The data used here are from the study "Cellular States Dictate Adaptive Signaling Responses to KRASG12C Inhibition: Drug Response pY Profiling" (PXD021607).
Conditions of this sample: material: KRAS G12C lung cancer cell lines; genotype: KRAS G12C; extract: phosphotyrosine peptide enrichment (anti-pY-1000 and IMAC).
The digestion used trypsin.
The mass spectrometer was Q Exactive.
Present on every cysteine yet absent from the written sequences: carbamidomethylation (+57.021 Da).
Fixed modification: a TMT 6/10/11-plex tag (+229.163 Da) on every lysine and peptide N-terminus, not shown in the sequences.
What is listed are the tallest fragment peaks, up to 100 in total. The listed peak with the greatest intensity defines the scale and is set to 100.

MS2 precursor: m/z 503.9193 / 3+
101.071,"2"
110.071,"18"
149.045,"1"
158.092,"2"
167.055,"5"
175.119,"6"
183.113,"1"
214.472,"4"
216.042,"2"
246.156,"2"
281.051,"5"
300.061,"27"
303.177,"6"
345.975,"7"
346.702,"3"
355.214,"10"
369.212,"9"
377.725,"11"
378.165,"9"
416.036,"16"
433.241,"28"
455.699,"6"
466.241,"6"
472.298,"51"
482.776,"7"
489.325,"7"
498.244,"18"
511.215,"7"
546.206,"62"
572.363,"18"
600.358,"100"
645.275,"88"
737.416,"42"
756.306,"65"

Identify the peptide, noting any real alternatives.
LEQHQVY(+79.97)GAR
Reliability: almost certain
Alternatives: nothing close

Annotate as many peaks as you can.
600.358 = b3+ | 645.275 = y5+ | 756.306 = y6-NH3+ | 546.206 = y4+ | 472.298 = b2+ | 737.416 = b4+ | 433.241 = b5++ | 572.363 = a3+ | 498.244 = p-NH3+++ | 110.071 = Imm-H | 369.212 = b4++ | 511.215 = y8-NH3++ | 482.776 = b6++ | 455.699 = y7++ | 303.177 = y3+ | 175.119 = y1+ | 216.042 = Imm-Y(ph) | 158.092 = y1-NH3+ | 246.156 = y2+ | 101.071 = Imm-Q

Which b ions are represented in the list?
b2, b3, b4, b5 and b6.

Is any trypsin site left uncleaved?
Zero missed sites.

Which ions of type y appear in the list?
y1, y2, y3, y4, y5 and y7.